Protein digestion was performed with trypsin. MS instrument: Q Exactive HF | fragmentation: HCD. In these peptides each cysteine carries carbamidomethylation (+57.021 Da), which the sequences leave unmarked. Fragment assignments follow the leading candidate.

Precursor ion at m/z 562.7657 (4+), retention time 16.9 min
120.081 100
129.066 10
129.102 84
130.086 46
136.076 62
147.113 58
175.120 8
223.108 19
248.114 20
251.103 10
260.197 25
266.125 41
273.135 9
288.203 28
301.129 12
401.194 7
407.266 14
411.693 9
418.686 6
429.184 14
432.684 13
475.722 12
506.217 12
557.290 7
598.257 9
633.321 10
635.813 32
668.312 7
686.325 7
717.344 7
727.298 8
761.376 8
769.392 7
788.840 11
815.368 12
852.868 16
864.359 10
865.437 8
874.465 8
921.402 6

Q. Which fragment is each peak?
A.
y1 +K	147.11
y2 +L	260.20
y3 +F	407.27
y10++	635.81
y11++ +Y	717.34
b2 +GA	129.07
b3 +H	266.13
b4 +Y	429.18
b6 +KE	686.33
b7 +E	815.37
b14++	852.87
b15++ +H	921.40
y1-H2O	129.10
y1-NH3	130.09
b3-H2O	248.11
b6-H2O	668.31
a4	401.19
int(HY-CO)	273.14
int(HY)	301.13
int(PNRDD)	598.26
int(PNRDDE)	727.30
imm(F)	120.08
imm(Y)	136.08

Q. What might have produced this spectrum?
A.
1) GAHYKEEYPNRDDEHFLK, 0.99